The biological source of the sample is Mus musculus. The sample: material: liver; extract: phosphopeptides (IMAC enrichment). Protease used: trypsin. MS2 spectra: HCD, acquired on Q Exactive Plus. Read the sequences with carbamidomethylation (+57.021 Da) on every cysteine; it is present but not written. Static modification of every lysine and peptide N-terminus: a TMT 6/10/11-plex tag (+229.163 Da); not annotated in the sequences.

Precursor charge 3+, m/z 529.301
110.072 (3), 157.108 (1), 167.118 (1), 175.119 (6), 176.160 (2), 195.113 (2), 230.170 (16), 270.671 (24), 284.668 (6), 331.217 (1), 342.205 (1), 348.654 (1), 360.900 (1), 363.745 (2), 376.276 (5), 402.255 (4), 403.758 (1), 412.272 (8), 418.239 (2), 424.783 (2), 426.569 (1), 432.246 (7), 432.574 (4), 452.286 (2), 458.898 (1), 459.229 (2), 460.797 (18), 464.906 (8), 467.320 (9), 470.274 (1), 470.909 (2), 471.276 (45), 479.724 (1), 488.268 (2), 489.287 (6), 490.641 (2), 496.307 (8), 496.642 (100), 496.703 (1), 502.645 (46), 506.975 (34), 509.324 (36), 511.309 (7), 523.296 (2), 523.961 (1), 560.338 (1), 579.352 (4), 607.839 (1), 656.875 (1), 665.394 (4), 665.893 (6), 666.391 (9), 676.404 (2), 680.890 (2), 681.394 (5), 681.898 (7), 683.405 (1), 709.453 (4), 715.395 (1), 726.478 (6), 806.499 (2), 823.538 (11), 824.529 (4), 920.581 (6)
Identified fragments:
| m/z | ion |
|---|---|
| 175.119 | y1 |
| 726.478 | y4 |
| 363.745 | y4(2+) |
| 823.538 | y5 |
| 412.272 | y5(2+) |
| 920.581 | y6 |
| 460.797 | y6(2+) |
| 509.324 | y7(2+) |
| 331.217 | b1 |
| 402.255 | b2 |
| 157.108 | y1-H2O |
| 709.453 | y4-NH3 |
| 403.758 | y5-NH3(2+) |
| 452.286 | y6-NH3(2+) |
| 579.352 | y9-H3PO4(2+) |
| 471.276 | b3-H3PO4 |
| 496.642 | precursor-H3PO4(3+) |
| 523.296 | precursor-H2O(3+) |
| 167.118 | internal-PP-CO |
| 195.113 | internal-PP |
| 230.170 | tag ion |
Peptide call: TAS(+79.97)PPPPPKR
ID confidence: high, 99%
Chemical formula: C63[13C]8H119N16[15N]2O20P
Monoisotopic mass: 1584.8795 Da
Matched intensity: 53%
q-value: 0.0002
Protein's organism: Mus musculus
Order not shown by the fragments: P7-K9